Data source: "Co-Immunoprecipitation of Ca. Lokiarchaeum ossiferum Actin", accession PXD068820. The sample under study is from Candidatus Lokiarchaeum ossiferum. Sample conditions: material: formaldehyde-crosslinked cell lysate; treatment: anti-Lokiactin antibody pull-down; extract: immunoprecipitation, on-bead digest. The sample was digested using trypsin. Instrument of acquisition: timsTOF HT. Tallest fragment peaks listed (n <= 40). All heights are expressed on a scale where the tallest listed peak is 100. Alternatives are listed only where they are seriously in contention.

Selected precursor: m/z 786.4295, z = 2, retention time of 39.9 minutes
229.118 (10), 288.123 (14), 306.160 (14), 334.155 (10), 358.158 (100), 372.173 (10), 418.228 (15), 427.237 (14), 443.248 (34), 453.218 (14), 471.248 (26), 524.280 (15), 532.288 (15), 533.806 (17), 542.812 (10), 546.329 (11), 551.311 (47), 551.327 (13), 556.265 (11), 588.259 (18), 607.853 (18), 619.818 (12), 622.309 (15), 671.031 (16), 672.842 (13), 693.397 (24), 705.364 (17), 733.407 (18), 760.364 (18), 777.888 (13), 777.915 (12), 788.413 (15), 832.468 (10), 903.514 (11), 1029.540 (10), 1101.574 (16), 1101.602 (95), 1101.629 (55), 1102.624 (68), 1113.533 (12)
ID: VEEIPTAVSTPSITK
Confidence: fairly confident, 90%
Modifications: none
Monoisotopic mass: 1570.8454 Da
Precursor mass error: -0.6 ppm
Bonds covered: 6 of 14
Protein: Phospholipid/glycerol acyltransferase domain-containing protein (NEF87_000904, A0ABY6HM80)
Residues the ladder does not order: V1-E2, P5-T6, S9-K15
Peak annotations:
  229.12 b2
  358.16 b3
  372.17 internal EEI
  443.25 a4
  471.25 b4
  551.31 y11 2+
  607.85 y12 2+
  733.41 y7
  777.92 parent-NH3 2+
  832.47 y8
  903.51 y9
  1101.60 y11